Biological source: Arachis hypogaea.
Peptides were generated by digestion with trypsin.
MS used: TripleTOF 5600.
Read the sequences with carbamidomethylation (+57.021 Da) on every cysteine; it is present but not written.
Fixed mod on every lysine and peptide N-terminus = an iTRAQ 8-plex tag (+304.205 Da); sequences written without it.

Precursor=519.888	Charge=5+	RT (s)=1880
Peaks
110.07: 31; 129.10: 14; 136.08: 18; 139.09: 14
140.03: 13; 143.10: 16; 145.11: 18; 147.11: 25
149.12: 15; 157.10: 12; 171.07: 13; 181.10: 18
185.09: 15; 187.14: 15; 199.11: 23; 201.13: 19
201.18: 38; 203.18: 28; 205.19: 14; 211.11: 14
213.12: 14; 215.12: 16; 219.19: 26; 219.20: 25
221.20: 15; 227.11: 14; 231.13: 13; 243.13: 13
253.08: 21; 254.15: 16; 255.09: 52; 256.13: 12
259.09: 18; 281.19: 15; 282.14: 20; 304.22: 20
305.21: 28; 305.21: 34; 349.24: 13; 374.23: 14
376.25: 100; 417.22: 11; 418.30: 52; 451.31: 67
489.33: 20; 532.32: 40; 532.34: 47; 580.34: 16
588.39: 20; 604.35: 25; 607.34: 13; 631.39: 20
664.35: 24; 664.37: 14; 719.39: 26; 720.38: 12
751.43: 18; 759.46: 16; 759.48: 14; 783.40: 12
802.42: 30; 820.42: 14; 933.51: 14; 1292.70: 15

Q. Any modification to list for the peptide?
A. No modification to report.

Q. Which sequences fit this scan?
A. ALDDTIITGVPTTIEYHK
Probability correct: 99%

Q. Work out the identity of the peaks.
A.
mz,ion
110.07,imm. H
136.08,imm. Y
254.15,internal-GVP
305.21,cleaved tag
376.25,b1
451.31,y1
489.33,b2
604.35,b3
751.43,y3
802.42,b5-H2O
820.42,b5
933.51,b6
1292.70,y8

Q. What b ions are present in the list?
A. b1, b2, b3, b5 and b6.

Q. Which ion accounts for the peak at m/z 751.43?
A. m/z 751.43 is due to y3, that is, the last 3 residues (YHK), charge 1+.

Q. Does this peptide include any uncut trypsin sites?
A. Zero missed sites.

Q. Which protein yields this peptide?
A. biotin carboxylase (Ahy_A03g013369, A0A445DVB4), residues 573 to 590 (not unique: other genes encoding it, 4).